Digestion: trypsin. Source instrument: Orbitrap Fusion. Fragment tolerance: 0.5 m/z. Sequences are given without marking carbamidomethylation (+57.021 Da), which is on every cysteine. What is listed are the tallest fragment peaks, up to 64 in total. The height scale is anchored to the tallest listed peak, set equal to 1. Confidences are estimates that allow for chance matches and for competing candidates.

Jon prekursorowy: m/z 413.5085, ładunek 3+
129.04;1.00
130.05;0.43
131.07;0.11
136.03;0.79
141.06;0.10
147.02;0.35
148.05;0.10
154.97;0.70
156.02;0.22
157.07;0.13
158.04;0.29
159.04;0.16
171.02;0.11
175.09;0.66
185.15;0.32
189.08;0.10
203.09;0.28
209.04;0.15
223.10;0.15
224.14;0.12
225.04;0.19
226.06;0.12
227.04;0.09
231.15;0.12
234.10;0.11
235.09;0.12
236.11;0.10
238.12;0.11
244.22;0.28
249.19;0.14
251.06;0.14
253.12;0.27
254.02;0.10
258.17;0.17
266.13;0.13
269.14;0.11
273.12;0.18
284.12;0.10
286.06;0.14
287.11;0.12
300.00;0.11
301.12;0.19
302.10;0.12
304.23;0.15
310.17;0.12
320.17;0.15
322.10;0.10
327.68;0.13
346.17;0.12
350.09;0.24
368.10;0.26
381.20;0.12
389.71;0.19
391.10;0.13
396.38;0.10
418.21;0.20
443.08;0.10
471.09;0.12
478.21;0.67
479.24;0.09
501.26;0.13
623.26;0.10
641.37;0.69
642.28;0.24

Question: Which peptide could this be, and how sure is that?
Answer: VMDDHYSSER
How sure: very high

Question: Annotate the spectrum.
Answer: {"immonium Y": 136.03, "y5": 641.37, "y4": 478.21, "y1": 175.09, "a2": 203.09, "y5 iso1": 642.28, "y6^2+": 389.71, "y2": 304.23, "y3": 391.10, "b3": 346.17, "b2": 231.15, "y4 iso1": 479.24}

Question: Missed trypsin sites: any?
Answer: Count: 0.